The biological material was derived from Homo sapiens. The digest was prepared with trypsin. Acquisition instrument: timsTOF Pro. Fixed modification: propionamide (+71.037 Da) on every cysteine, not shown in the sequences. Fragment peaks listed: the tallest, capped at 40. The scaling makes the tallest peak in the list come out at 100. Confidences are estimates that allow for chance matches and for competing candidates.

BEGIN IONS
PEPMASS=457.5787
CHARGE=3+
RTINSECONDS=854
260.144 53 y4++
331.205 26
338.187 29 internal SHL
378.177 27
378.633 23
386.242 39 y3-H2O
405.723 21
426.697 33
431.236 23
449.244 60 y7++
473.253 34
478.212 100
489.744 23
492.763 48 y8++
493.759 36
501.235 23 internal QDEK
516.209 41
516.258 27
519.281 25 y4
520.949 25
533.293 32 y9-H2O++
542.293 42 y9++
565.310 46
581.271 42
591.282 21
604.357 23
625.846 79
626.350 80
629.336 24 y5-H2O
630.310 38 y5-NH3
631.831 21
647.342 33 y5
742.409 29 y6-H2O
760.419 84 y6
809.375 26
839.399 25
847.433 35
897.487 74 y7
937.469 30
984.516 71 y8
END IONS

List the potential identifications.
* CIVSHLQDEKK [0.99]